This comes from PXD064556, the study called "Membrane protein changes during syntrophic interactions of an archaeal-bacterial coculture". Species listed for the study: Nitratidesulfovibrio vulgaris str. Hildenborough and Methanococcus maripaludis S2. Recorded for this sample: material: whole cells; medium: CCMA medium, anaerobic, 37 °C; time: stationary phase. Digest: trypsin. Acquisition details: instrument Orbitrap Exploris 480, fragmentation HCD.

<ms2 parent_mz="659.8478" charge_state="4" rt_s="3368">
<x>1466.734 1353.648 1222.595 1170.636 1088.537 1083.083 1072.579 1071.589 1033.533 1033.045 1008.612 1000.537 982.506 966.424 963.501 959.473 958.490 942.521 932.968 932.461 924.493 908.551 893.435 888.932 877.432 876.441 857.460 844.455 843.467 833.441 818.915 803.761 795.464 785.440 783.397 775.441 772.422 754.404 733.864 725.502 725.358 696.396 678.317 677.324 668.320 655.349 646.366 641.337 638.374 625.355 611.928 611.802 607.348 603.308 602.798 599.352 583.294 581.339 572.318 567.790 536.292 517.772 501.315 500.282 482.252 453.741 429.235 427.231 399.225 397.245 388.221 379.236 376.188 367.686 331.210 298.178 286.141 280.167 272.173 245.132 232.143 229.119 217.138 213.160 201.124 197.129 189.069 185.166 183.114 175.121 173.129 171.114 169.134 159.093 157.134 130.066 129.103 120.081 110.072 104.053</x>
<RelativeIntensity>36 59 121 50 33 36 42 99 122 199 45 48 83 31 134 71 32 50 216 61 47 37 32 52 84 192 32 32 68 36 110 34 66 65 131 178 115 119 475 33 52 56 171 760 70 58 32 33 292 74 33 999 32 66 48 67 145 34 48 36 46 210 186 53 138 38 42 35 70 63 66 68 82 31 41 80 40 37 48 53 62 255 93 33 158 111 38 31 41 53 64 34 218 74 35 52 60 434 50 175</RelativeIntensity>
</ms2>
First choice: LDFPVTVLDAVLMGMAGMHHGLVGR 99%
Chemical formula: C117H190N32O31S3
Mass error: +7.0 ppm
Explained intensity: 75%
Bond coverage: 21 of 24
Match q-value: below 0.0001
From protein: Cation ABC transporter, ATP-binding protein, putative (DVU_1342, Q72CE1)
Taxon: Nitratidesulfovibrio vulgaris
Order taken from the database: L1-D2, P4-V5, G21-L22
Matched peaks: imm. M = 104.053, imm. H = 110.072, imm. F = 120.081, int. PV-CO = 169.134, int. AV = 171.114, y1 = 175.121, int. VL-CO = 185.166, int. MG = 189.069, int. PV = 197.129, a2 = 201.124, int. VL = 213.160, b2 = 229.119, y2 = 232.143, int. FP = 245.132, int. PVT-H2O = 280.167, int. DAV = 286.141, int. PVT = 298.178, y3 = 331.210, b3 = 376.188, y7++ = 388.221, int. PVTV = 397.245, int. VLDA = 399.225, int. TVLD = 429.235, y8++ = 453.741, y9++ = 482.252, y5 = 501.315, y10++ = 517.772, b5 = 572.318, y11++ = 583.294, y12++ = 611.802, int. PVTVLD = 625.355, y6 = 638.374, y19+++ = 655.349, y13++ = 677.324, y14-NH3++ = 725.358, y14++ = 733.864, y22+++ = 754.404, b7 = 772.422, y7 = 775.441, y15++ = 783.397, y16++ = 818.915, y17++ = 876.441, y18++ = 932.968, y9 = 963.501, y19++ = 982.506, b9 = 1000.537, y20++ = 1033.045, b10 = 1071.589, b11 = 1170.636, y12 = 1222.595, y13 = 1353.648, y14 = 1466.734